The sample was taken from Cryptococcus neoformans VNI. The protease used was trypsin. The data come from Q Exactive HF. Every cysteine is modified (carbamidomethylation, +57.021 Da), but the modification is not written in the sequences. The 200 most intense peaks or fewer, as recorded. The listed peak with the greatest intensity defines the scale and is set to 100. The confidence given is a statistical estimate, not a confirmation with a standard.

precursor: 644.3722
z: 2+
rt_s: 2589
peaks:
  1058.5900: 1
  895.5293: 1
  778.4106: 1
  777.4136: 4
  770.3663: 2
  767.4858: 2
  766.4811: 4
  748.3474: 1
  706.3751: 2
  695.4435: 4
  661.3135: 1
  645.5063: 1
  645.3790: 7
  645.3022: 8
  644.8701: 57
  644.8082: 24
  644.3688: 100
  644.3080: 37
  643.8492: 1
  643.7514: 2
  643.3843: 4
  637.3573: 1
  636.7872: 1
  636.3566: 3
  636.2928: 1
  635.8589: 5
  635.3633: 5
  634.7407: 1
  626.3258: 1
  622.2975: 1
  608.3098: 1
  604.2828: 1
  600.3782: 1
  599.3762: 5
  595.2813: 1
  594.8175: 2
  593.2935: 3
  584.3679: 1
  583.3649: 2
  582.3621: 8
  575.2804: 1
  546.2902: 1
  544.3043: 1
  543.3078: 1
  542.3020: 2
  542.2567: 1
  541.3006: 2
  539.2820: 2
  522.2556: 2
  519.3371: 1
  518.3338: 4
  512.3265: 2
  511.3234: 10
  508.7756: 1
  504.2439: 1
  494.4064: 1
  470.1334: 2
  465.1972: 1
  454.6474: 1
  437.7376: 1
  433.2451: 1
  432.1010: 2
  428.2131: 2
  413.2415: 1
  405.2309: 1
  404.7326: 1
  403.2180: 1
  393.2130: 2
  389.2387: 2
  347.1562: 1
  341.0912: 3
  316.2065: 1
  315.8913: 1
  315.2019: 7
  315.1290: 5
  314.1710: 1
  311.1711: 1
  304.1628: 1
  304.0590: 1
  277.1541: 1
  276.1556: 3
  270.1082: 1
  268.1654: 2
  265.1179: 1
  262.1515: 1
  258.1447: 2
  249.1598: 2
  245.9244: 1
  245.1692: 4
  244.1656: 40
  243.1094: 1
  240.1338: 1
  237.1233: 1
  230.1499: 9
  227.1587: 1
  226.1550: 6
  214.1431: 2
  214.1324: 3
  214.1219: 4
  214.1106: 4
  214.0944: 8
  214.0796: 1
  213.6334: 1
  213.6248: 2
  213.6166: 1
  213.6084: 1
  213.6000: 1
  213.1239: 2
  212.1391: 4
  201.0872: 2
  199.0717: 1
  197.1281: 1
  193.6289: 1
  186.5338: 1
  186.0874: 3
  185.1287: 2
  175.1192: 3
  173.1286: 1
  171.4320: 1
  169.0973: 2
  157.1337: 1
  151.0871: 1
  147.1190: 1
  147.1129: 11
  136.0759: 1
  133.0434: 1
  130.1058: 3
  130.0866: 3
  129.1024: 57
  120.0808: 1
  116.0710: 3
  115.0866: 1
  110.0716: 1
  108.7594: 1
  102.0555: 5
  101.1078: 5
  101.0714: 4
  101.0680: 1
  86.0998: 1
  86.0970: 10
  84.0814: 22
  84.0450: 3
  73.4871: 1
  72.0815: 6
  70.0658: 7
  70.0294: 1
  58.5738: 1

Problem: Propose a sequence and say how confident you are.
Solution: KTYEALAPVAPK (prob. 0.99)

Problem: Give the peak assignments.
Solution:
ion	m/z
y1+	147.1129
y2+	244.1656
y3+	315.2019
y5+	511.3234
y6+	582.3621
y7+	695.4435
y8+	766.4811
y9+	895.5293
y10+	1058.5900
b2+	230.1499
b3+	393.2130
b4+	522.2556
b5+	593.2935
b6+	706.3751
b7+	777.4136
b8++	437.7376
y1-H2O+	129.1024
y1-NH3+	130.0866
y2-H2O+	226.1550
b2-H2O+	212.1391
b2-NH3+	213.1239
b4-H2O+	504.2439
b5-H2O+	575.2804
a1+	101.1078
precursor-H2O++	635.3633
precursor-NH3++	635.8589
precursor++	644.3688
int. AL-CO	157.1337
int. AP	169.0973
int. AL	185.1287
int. PV	197.1281
int. EA	201.0872
int. TY-CO	237.1233
int. TY	265.1179
int. APV	268.1654
int. EAL	314.1710
int. TYEA	465.1972
imm P	70.0658
imm V	72.0815
imm E-H2O	84.0450
imm K-NH3	84.0814
imm L/I	86.0970
imm E	102.0555
imm Y	136.0759
y1-H2O+ M+1	130.1058
y2-H2O+ M+1	227.1587
y2+ M+1	245.1692
y3+ M+1	316.2065
y5+ M+1	512.3265
y6+ M+1	583.3649
y6+ M+2	584.3679
precursor-NH3++ M+1	636.3566
precursor++ M+1	644.8701
y8+ M+1	767.4858
b7+ M+1	778.4106

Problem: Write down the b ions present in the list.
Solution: b2, b3, b4, b5, b6, b7 and b8.